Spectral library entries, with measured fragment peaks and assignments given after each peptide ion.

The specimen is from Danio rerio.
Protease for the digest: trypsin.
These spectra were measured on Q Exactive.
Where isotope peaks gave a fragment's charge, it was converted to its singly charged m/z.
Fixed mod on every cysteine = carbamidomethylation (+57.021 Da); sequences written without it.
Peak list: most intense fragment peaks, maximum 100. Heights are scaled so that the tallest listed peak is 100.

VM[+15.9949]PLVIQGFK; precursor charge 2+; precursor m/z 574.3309
    101.072 1 <imm(Q)>
    102.055 2
    110.071 7
    120.081 10 <imm(F)>
    129.102 6 <y1-H2O>
    130.086 3 <y1-NH3>
    136.076 9
    147.112 6 <y1>
    155.118 7
    157.134 4
    159.091 2
    166.086 100
    175.119 5
    181.097 2
    183.113 4 <b2-CH4SO>
    183.149 9 <internal-PL-CO>
    185.128 2
    185.165 1
    187.144 1
    195.113 2
    197.129 1
    201.123 2
    211.144 9 <internal-PL>
    215.139 2
    230.085 11
    233.129 1
    247.111 23 <b2>
    258.144 1
    261.124 1
    264.169 2
    288.202 1
    294.182 2 <y2>
    310.212 12 <internal-PLV>
    351.203 4 <y3>
    358.221 3
    361.199 3
    369.188 3
    423.295 2 <internal-PLVI>
    461.253 1 <y4-H2O>
    462.238 2 <y4-NH3>
    478.260 1
    479.259 10 <y4>
    516.249 2
    551.352 2 <internal-PLVIQ>
    585.279 1
    592.345 11 <y5>
    631.343 1
    642.358 1
    691.411 11 <y6>
    727.445 2
    787.371 1
    804.489 5 <y7>
    812.370 1
    851.371 2
    884.525 2 <y8-NH3>
    901.549 84 <y8>
    903.571 1
    933.487 2
    984.582 4 <y9-CH4SO>
    1083.656 4
Assignment confidence: almost certain, 99%

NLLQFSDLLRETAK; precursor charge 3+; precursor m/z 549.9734
    101.071 10 <imm(Q)>
    110.072 4
    120.081 44 <imm(F)>
    123.117 3
    129.102 18 <y1-H2O>
    130.065 4
    130.086 15 <y1-NH3>
    131.118 16
    132.102 2
    133.065 2
    133.076 18
    136.076 9
    138.092 3
    141.102 6
    143.118 3
    147.113 30 <y1>
    155.118 16
    157.133 4
    159.091 4
    159.112 2
    169.097 3
    171.113 2
    173.129 4
    175.119 4
    183.113 23
    185.128 2
    185.165 2
    186.124 3
    197.128 3
    199.181 3 <internal-LL-CO>
    200.139 100 <a2>
    201.124 5 <y2-NH3>
    207.113 3 <internal-FS-CO>
    211.108 2 <b2-NH3>
    214.119 2
    214.154 2 <internal-LQ-CO>
    215.138 2
    216.121 2
    218.150 8 <y2>
    225.123 10
    227.175 2 <internal-LL>
    228.134 28 <b2>
    230.128 3
    230.150 3
    231.112 7
    233.164 2
    235.107 3 <internal-FS>
    237.159 2
    242.150 21 <internal-LQ>
    248.139 6
    251.155 4
    267.001 4
    282.182 4
    283.117 4
    296.198 4
    300.216 4
    307.166 2
    319.196 5 <y3>
    324.193 2 <b3-NH3>
    332.162 2
    341.217 10 <b3>
    388.194 2
    393.101 13
    408.191 3
    436.140 5
    461.164 2
    491.302 2
    510.244 2
    515.292 2
    517.288 4
    554.298 3
    581.303 2
    636.344 3
    636.835 3
    645.351 11 <y11-H2O++>
    693.368 5
    694.342 2
    715.885 5 <b12++>
    717.420 5 <y6>
    730.398 2
    772.416 7
    800.514 3
    830.503 9
    830.510 5 <y7>
    851.446 2
    945.520 6
    960.507 3
    962.475 2
    1015.549 2 <y9-NH3>
    1032.568 16 <y9>
    1033.559 8
    1042.004 2
    1117.576 2
    1144.535 3
    1161.603 6
    1179.635 71 <y10>
    1290.673 56 <y11-NH3>
    1307.696 35 <y11>
    1420.774 60 <y12>
    1544.844 11
Assignment confidence: almost certain, 99%

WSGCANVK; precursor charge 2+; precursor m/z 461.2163
    101.071 4
    102.055 15
    104.053 7
    110.072 17
    113.071 4
    115.087 4
    116.017 3
    120.081 11
    127.087 4
    129.066 6
    129.102 58 <y1-H2O>
    130.065 40
    130.086 31 <y1-NH3>
    132.081 26
    133.043 9 <imm(C(cam))>
    136.075 19
    141.102 5
    142.065 4
    143.118 11
    145.097 8
    147.076 3
    147.113 56 <y1>
    155.118 4
    156.080 5
    157.134 10
    159.092 100 <imm(W)>
    160.076 6
    167.055 6
    167.082 9
    169.061 5
    170.060 43
    171.113 4
    173.092 5
    173.128 6
    175.119 8
    180.102 3
    182.044 3
    183.149 10
    185.056 3
    185.091 3
    185.129 3
    185.165 15
    186.087 7
    193.097 4
    197.129 7
    199.107 5
    200.140 3
    201.123 7
    203.121 4
    207.113 4
    212.103 5
    213.088 3
    213.159 5
    215.139 14
    216.135 3 <y4++>
    218.150 3
    228.113 3
    228.134 3
    229.097 7
    229.119 3
    229.154 3 <y2-NH3>
    233.095 4
    234.145 4
    235.108 4
    237.124 6
    240.134 3
    241.080 4
    242.150 3
    243.134 6
    244.165 3
    246.124 5 <a2>
    246.180 6 <y2>
    249.099 3
    257.092 13
    258.145 6
    260.197 6
    286.117 6
    314.114 4
    347.228 3
    359.028 34
    360.224 6 <y3>
    391.191 3
    428.217 7
    429.087 10
    431.262 9 <y4>
    443.302 5
    452.700 4 <prec-NH3++>
    453.203 6
    490.171 4
    544.283 11
    588.310 8
    589.237 4
    591.287 7 <y5>
    648.312 34 <y6>
    691.350 7
    708.362 3
    717.334 5 <y7-H2O>
    735.344 63 <y7>
    749.367 5
    876.403 12
Assignment confidence: almost certain, 99%

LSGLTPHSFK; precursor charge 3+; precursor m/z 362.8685
    101.071 1
    102.055 1
    102.092 9
    102.128 13
    110.072 11 <imm(H)>
    116.071 2
    116.986 1
    117.066 7 <internal-SG-CO>
    120.081 30 <imm(F)>
    123.117 2
    125.107 4
    128.107 2
    129.102 16 <y1-H2O>
    130.086 12 <y1-NH3>
    134.081 9
    136.076 4
    141.102 1
    142.122 3
    143.118 31 <internal-GL-CO>
    145.061 9 <internal-SG>
    147.113 21 <y1>
    150.113 1
    152.107 2
    155.118 4
    157.133 2
    159.076 1
    159.090 1
    165.048 2
    165.102 5
    166.061 3
    169.133 1
    170.059 1
    171.113 17 <internal-GL>
    173.128 23 <a2>
    175.027 1
    175.087 1
    175.119 6
    178.056 1
    181.097 1 <internal-TP-H2O>
    187.144 7 <internal-LT-CO>
    197.128 2 <internal-LT-H2O>
    199.107 2 <internal-TP>
    200.165 3
    201.123 10 <b2>
    207.112 1
    213.033 5
    213.123 4
    215.139 10 <internal-LT>
    217.109 1
    219.148 1
    225.098 7 <internal-HS>
    226.154 3
    227.139 1
    228.135 1
    230.150 1 <a3>
    233.164 1
    235.120 19 <internal-PH>
    240.134 4 <b3-H2O>
    244.166 2
    251.046 28
    258.144 22 <b3>
    259.640 7 <y4++>
    272.160 8 <internal-GLT>
    281.103 5
    294.181 6 <y2>
    302.197 7
    322.152 6 <internal-PHS>
    341.181 7
    341.218 5
    358.690 9 <y6++>
    359.191 10 <internal-SGLT>
    372.167 2 <internal-HSF>
    381.213 24 <y3>
    393.216 1
    400.163 2
    423.199 2 <internal-TPHS>
    451.229 11
    469.225 3
    500.261 7 <y4-H2O>
    518.272 23 <y4>
    528.255 2
    539.300 1
    555.359 3
    562.260 5
    570.264 1
    579.289 5
    593.302 1
    597.313 10 <y5-H2O>
    615.324 100 <y5>
    624.400 2
    652.412 6
    672.342 3
    698.360 16 <y6-H2O>
    716.371 31 <y6>
    811.445 3 <y7-H2O>
    829.456 6 <y7>
    868.462 8 <y8-H2O>
    886.479 9 <y8>
    955.501 6 <y9-H2O>
    973.513 7 <y9>
Assignment confidence: almost certain, 99%

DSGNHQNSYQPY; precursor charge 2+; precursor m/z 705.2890
    101.071 5 <imm(Q)>
    110.072 5 <imm(H)>
    129.102 2
    136.076 12 <imm(Y)>
    147.112 1
    175.071 1 <a2>
    175.119 2
    181.097 1
    182.081 7 <y1>
    199.181 2
    201.123 1
    209.093 2
    223.107 2
    233.128 1
    266.124 2 <internal-HQ>
    279.134 100 <y2>
    292.129 1 <internal-YQ>
    329.144 1
    389.183 4 <y3-H2O>
    411.660 2 <b8-H2O++>
    483.193 2 <a5>
    488.200 2
    493.186 1
    511.189 5 <b5>
    528.216 1
    571.281 1
    622.222 1 <b6-NH3>
    628.305 2
    639.243 5 <b6>
    640.325 3
    644.371 3
    736.260 2 <b7-NH3>
    753.292 7 <b7>
    822.317 4 <b8-H2O>
    823.305 2
    840.325 7 <b8>
    895.457 2
    968.358 1
    975.385 3 <a9>
    985.379 6 <b9-H2O>
    986.360 5 <b9-NH3>
    1003.388 6 <b9>
    1004.376 2
    1020.401 5
    1097.394 2
    1103.448 3 <a10>
    1113.406 1
    1114.422 6 <b10-NH3>
    1131.442 22 <b10>
    1223.600 7
Assignment confidence: almost certain, 99%